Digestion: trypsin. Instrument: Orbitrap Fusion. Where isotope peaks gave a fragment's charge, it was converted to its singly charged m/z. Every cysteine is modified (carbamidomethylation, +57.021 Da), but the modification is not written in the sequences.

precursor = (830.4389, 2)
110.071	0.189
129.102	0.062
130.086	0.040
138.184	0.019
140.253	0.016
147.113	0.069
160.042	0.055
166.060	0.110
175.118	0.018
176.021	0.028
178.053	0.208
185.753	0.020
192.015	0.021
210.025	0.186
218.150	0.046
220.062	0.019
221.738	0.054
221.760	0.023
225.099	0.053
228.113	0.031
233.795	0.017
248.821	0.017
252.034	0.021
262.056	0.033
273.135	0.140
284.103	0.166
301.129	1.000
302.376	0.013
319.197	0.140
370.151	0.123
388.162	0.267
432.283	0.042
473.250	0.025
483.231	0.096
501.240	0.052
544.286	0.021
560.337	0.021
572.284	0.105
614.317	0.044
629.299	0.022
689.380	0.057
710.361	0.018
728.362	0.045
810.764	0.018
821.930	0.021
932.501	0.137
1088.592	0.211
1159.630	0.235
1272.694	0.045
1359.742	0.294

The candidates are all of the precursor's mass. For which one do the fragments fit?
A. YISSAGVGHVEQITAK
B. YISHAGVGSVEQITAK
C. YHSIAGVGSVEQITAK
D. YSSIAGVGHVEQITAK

Candidate C. b and y ions matched to peaks: 6 for A, 13 for B, 17 for C and 6 for D.

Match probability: 99%
Fragment ions: y1 +K (147.113) | y2 +A (218.150) | y3 +T (319.197) | y4 +I (432.283) | y5 +Q (560.337) | y6 +E (689.380) | y9 +GSV (932.501) | y11 +GV (1088.592) | y12 +A (1159.630) | y13 +I (1272.694) | y14 +S (1359.742) | b2 +YH (301.129) | b3 +S (388.162) | b4 +I (501.240) | b5 +A (572.284) | b6 +G (629.299) | b7 +V (728.362) | y1-H2O (129.102) | y1-NH3 (130.086) | b3-H2O (370.151) | b4-H2O (483.231) | b7-H2O (710.361) | a2 (273.135) | a4 (473.250) | a5 (544.286) | precursor-NH3++ (821.930) | int(HS) (225.099) | immonium H (110.071)